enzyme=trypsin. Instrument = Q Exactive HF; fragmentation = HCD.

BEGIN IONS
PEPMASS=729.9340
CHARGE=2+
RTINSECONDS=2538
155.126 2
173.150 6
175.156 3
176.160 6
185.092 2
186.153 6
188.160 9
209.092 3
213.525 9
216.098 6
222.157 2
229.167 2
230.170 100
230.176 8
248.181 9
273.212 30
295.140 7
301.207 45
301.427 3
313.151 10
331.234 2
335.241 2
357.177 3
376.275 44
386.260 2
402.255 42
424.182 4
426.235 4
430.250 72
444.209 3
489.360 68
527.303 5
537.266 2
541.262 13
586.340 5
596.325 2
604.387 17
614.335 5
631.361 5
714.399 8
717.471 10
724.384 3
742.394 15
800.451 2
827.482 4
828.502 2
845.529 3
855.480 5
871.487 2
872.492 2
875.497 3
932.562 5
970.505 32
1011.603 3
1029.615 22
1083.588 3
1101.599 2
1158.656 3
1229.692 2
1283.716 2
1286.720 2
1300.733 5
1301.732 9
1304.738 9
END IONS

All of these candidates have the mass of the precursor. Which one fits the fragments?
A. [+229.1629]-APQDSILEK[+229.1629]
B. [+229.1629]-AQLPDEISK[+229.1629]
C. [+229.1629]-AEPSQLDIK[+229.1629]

C, namely [+229.1629]-AEPSQLDIK[+229.1629].

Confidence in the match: almost certain, 99%
Fragment ions: 230.170 whole tag; 430.250 b2; 489.360 y2; 301.207 b1; 376.275 y1; 402.255 a2; 970.505 b7; 273.212 a1; 1029.615 y7; 604.387 y3; 742.394 b5; 541.262 internal-PSQLD; 313.151 internal-PSQ; 717.471 y4; 714.399 a5; 295.140 internal-PSQ-H2O; 216.098 internal-SQ; 932.562 y6; 614.335 b4; 855.480 b6; 586.340 a4; 527.303 b3; 426.235 internal-PSQL; 827.482 a6; 845.529 y5; 1083.588 b8; 724.384 b5-H2O; 357.177 internal-QLD; 1158.656 y8; 1011.603 y7-H2O; 444.209 internal-SQLD; 828.502 y5-NH3; 596.325 b4-H2O; 185.092 internal-PS